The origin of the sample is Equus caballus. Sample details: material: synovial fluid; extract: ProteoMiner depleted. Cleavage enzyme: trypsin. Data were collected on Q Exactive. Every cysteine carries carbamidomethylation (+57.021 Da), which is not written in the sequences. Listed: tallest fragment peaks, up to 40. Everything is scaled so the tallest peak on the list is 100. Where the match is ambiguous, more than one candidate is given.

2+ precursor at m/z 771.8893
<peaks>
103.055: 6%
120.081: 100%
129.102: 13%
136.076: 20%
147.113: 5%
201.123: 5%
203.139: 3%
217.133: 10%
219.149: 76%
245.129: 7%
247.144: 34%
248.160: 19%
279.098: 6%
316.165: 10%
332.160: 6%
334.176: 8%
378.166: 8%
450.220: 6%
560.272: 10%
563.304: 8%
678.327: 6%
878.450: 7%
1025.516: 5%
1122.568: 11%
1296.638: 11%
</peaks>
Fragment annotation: 147.113: y1+; 248.160: y2+; 450.220: y4+; 563.304: y5+; 678.327: y6+; 878.450: y8+; 1025.516: y9+; 1122.568: y10+; 1296.638: y12+; 247.144: b2+; 334.176: b3+; 129.102: y1-H2O+; 316.165: b3-H2O+; 219.149: a2+; 201.123: SL internal; 217.133: PF-CO internal; 245.129: PF internal; 332.160: SPF internal; 560.272: PFSLD internal; 120.081: imm. F
Ranked matches:
#1 FVSSPFSLDLSN[+0.9840]TK - 98%
Bonds covered: 10 of 13
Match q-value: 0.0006
Source protein: C4a anaphylatoxin (LOC100059239, A0A9L0R7H5)
Position in protein: 362-375
Taxon: Equus caballus
Order not shown by the fragments: F1-V2, S7-L8, S11-N12